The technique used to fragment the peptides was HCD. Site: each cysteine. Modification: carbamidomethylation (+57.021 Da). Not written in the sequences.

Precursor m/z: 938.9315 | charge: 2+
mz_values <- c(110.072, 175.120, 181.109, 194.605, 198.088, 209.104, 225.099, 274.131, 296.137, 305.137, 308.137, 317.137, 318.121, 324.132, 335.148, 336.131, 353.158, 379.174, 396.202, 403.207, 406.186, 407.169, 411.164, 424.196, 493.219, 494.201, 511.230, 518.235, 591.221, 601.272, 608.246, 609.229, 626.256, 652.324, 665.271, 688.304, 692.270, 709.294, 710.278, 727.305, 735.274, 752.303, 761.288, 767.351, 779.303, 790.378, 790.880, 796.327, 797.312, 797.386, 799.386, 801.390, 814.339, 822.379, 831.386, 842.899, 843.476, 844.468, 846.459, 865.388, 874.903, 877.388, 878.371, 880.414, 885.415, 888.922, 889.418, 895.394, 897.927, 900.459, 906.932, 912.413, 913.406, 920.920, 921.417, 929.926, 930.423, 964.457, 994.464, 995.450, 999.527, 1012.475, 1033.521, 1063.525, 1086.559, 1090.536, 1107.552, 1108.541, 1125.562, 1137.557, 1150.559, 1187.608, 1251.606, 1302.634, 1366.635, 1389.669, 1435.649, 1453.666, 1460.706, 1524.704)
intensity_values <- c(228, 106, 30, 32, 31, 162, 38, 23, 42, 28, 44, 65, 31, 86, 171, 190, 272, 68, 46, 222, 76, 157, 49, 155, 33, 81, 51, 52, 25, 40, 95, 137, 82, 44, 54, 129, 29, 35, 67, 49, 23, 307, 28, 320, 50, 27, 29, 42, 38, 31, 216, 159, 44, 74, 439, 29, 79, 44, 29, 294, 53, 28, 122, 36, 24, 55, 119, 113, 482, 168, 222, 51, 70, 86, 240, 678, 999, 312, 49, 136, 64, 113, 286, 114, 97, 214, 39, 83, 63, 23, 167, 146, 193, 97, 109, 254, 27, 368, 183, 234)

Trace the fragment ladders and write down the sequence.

A neutral mass of 1875.848 Da follows from the precursor at m/z 938.9315 with charge 2+.

y ladder, starting at 19.018 for water plus a proton, read from the C-terminus:
y1 175.120: +156.102 = R
y3 403.207: +228.087 = a gap that fits M + P, or N + N (order open)
y4 518.235: +115.028 = D
y5 665.271: +147.036 = M(+15.99)
y6 752.303: +87.032 = S
y7 865.388: +113.085 = L/I
y8 964.457: +99.069 = V
y9 1063.525: +99.068 = V
y10 1150.559: +87.034 = S
y11 1251.606: +101.047 = T
y12 1366.635: +115.029 = D
y13 1453.666: +87.031 = S
y14 1524.704: +71.038 = A
Last y -> MH+ (whole peptide): 352.15 = a gap of unknown composition

Stepping through the b ions from the N-terminus, beginning from a proton (1.007):
b? 353.158: +352.151 = a gap of unknown composition
b? 424.196: +71.038 = A
b? 511.230: +87.034 = S
b? 626.256: +115.026 = D
b? 727.305: +101.049 = T
b? 814.339: +87.034 = S
b? 913.406: +99.067 = V
b? 1012.475: +99.069 = V
b? 1125.562: +113.087 = L/I

These steps get as far as <352.151>ASDTSVVLSM(ox)D<228.087>R, leaving the gaps open. Any L could be I.

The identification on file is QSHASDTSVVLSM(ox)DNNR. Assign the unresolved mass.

QSH weighs 352.150, for the gap of 352.151.
NN weighs 228.086, for the gap of 228.087.
The peptide's calculated mass is 1875.838 Da.

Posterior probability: 99%
Peaks accounted for:
m/z 930.423: p-NH3++
m/z 929.926: p-H2O++
m/z 831.386: y15++
m/z 1453.666: y13+
m/z 964.457: y8+
m/z 752.303: y6+
m/z 865.388: y7+
m/z 353.158: b3+
m/z 1389.669: y13-CH4SO+
m/z 1524.704: y14+
m/z 110.072: imm. H
m/z 906.932: p-CH4SO++
m/z 403.207: y3+
m/z 799.386: y15-CH4SO++
m/z 1251.606: y11+
m/z 336.131: b3-NH3+
m/z 1460.706: y14-CH4SO+
m/z 335.148: b3-H2O+
m/z 900.459: y8-CH4SO+
m/z 1150.559: y10+
m/z 209.104: int. HA
m/z 801.390: y7-CH4SO+
m/z 407.169: b4-NH3+
m/z 424.196: b4+
m/z 1187.608: y11-CH4SO+
m/z 609.229: b6-NH3+
m/z 995.450: b10-NH3+
m/z 688.304: y6-CH4SO+
m/z 1063.525: y9+
m/z 1012.475: b10+
m/z 895.394: b9-H2O+
m/z 1366.635: y12+
m/z 175.120: y1+
m/z 1302.634: y12-CH4SO+
m/z 1086.559: y10-CH4SO+
m/z 608.246: b6-H2O+
m/z 1108.541: b11-NH3+
m/z 626.256: b6+
m/z 494.201: b5-NH3+
m/z 406.186: b4-H2O+
m/z 822.379: y15-H2O++
m/z 913.406: b9+
m/z 710.278: b7-NH3+
m/z 999.527: y9-CH4SO+
m/z 1125.562: b11+
m/z 665.271: y5+
m/z 874.903: y16++
m/z 518.235: y4+
m/z 511.230: b5+
m/z 994.464: b10-H2O+
m/z 727.305: b7+
m/z 411.164: int. HASD
m/z 396.202: a4+
m/z 814.339: b8+
m/z 296.137: int. SHA
m/z 796.327: b8-H2O+
m/z 601.272: y5-CH4SO+
m/z 1107.552: b11-H2O+
m/z 225.099: int. SH
m/z 797.312: b8-NH3+
m/z 709.294: b7-H2O+
m/z 493.219: b5-H2O+
m/z 198.088: b2-H2O+
m/z 181.109: int. HA-CO
m/z 842.899: y16-CH4SO++
m/z 1435.649: y13-H2O+
m/z 885.415: a9+
m/z 735.274: y6-NH3+